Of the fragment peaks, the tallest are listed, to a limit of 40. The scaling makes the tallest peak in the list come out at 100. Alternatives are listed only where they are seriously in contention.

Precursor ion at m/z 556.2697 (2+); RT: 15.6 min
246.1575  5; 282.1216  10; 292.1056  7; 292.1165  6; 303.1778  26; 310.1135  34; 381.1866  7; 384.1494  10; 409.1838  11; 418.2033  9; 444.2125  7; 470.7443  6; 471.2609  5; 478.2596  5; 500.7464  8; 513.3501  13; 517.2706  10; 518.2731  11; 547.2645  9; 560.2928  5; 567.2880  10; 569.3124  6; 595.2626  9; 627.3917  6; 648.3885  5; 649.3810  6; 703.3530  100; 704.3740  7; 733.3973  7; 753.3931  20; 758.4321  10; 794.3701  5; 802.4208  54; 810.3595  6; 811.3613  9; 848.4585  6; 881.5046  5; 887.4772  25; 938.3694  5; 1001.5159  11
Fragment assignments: 303.1778 = y2; 418.2033 = y3; 517.2706 = y4; 703.3530 = y5; 802.4208 = y6; 310.1135 = b3; 409.1838 = b4; 595.2626 = b5; 292.1056 = b3-H2O; 282.1216 = a3; 381.1866 = a4; 547.2645 = precursor-H2O++
Peptide candidates:
* GDHVWVDQR	confident, 99%
Modifications: none
Molecular formula: C48H70N16O15
Monoisotopic mass: 1110.5207 Da
Matched intensity: 55%
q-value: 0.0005
Order not fixed by the main ion series: G1-H3, Q8-R9

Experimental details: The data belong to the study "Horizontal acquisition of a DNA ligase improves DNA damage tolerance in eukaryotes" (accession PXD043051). Material from Adineta vaga was analysed. Conditions of this sample: material: whole animal soluble protein extract. The digesting enzyme was trypsin. The instrument was timsTOF Pro.